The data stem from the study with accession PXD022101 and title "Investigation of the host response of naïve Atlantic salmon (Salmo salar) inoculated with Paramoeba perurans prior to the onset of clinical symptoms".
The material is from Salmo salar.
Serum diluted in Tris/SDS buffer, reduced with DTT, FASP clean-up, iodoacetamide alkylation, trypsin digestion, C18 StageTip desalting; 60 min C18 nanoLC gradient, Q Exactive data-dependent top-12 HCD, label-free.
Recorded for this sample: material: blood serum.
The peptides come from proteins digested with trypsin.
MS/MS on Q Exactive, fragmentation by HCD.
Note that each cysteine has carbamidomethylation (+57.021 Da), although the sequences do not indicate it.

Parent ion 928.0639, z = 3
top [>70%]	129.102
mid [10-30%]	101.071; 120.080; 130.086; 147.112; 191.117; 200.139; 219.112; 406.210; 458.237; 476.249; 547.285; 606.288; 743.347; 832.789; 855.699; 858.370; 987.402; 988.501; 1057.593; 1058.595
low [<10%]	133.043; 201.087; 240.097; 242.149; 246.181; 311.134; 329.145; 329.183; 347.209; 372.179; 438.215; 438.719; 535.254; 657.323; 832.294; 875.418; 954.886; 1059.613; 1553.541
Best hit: FAKEAEQALLQCCDMEDHAECVK (0.90)
Mods: only the fixed ones
Calculated monoisotopic mass: 2781.1867 Da
Error: -6.0 ppm
Neutral mass: 2781.170 Da
Ion assignments: 101.071 -> immonium Q; 120.080 -> immonium F; 129.102 -> y1-H2O; 130.086 -> y1-NH3; 133.043 -> immonium C(cam); 147.112 -> y1; 191.117 -> a2; 200.139 -> int. AK; 201.087 -> int. EA; 219.112 -> b2; 242.149 -> int. LQ; 246.181 -> y2; 311.134 -> int. AEQ-H2O; 329.145 -> int. AEQ; 329.183 -> int. AKE; 347.209 -> b3; 372.179 -> y6++; 406.210 -> y3; 438.215 -> b8++; 438.719 -> b8++ isotope; 458.237 -> b4-H2O; 476.249 -> b4; 535.254 -> y4; 547.285 -> b5; 606.288 -> y5; 743.347 -> y6; 832.294 -> y13-H2O++; 832.789 -> y13-NH3++; 858.370 -> y7; 875.418 -> b8; 987.402 -> y8; 988.501 -> b9; 1553.541 -> y12